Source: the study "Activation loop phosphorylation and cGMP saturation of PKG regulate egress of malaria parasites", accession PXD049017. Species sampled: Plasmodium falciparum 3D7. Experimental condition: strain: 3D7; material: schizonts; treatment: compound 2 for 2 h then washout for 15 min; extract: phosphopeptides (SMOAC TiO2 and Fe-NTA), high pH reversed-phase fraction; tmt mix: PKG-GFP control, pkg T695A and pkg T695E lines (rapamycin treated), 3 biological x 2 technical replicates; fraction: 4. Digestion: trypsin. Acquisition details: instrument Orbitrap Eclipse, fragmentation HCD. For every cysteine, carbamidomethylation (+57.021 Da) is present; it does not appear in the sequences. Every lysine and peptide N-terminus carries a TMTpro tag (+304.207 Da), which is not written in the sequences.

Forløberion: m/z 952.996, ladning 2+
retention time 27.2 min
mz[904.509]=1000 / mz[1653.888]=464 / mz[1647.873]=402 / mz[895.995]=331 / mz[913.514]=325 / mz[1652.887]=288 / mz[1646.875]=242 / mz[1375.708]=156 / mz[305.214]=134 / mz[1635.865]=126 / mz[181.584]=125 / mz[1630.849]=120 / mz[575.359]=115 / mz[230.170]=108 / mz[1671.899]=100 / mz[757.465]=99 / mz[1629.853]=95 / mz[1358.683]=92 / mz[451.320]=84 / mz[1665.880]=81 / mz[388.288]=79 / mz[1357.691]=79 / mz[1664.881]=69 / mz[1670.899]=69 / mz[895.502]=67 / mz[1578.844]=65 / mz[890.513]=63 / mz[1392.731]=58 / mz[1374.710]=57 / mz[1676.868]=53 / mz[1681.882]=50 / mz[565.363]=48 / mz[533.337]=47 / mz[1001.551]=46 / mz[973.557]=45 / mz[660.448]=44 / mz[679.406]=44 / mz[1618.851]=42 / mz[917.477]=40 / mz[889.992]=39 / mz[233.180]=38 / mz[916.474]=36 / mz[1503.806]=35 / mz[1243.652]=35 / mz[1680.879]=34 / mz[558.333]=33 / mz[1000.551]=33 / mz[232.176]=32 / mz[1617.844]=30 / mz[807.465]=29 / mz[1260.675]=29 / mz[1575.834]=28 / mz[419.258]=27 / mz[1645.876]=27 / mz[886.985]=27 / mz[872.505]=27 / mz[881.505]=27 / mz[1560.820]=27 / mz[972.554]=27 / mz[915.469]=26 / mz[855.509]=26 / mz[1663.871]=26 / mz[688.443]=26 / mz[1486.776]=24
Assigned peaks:
451.320: y1
565.363: y2
679.406: y3
807.465: y4
419.258: b1
575.359: b2
688.443: b3
558.333: b2-NH3
757.465: b4-H3PO4
1000.551: b6-H3PO4
660.448: a3
305.214: tag ion
Peptide candidates:
1) NRIS(+79.97)NEQNNK - 90%
PTMs: phosphorylation on S4
Formula: C63[13C]14H132N21[15N]4O28P
Calculated monoisotopic mass: 1903.9762 Da
Explained intensity: 11%
Backbone bonds with an ion: 7 of 9
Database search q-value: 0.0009
Protein's organism: Plasmodium falciparum
Order taken from the database: S4-E6